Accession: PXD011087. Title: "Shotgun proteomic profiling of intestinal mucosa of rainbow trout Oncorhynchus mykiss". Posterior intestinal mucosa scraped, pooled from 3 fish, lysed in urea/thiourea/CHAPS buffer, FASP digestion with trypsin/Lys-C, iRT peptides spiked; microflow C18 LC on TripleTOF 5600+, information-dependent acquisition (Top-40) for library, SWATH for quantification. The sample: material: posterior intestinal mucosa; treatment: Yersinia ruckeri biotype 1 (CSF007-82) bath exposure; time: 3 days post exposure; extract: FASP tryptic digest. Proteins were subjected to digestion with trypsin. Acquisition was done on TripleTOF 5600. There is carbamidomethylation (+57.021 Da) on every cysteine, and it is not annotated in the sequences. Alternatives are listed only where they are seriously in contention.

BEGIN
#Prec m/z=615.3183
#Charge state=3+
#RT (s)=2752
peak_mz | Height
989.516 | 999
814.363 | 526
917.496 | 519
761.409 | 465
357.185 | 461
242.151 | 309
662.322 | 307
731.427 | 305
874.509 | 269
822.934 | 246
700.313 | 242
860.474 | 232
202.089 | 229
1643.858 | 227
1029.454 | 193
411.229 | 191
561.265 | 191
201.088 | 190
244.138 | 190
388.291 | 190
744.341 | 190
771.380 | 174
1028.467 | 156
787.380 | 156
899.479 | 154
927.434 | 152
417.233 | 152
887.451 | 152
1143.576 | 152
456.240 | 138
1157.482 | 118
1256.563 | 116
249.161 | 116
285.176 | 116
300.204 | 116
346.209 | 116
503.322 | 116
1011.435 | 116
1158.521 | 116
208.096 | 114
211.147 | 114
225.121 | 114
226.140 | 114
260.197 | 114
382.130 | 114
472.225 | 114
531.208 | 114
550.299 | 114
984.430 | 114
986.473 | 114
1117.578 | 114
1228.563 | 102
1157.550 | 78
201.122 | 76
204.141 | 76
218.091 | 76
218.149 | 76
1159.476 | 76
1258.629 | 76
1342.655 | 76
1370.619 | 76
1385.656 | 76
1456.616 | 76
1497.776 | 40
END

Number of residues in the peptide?
Residues: 16.

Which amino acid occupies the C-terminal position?
It is lysine (K).

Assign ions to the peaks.
201.088 = b2, 260.197 = y2, 388.291 = y3, 503.322 = y4, 662.322 = b12-18(2+), 700.313 = b6, 731.427 = y6, 814.363 = b7, 860.474 = y7, 899.479 = y8-18, 917.496 = y8, 1228.563 = b11, 1643.858 = y14

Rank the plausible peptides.
AEVERDNLGEDLDKLK [99%]

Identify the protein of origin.
IF rod domain-containing protein (A0A8K9V9S7), residues 189 to 204 (shared; other genes: 3).

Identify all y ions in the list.
y2, y3, y4, y6, y7, y8 and y14.

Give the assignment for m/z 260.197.
m/z 260.197 corresponds to y2, i.e. the last 2 residues (LK), charge 1+.

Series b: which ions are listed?
b2, b6, b7 and b11.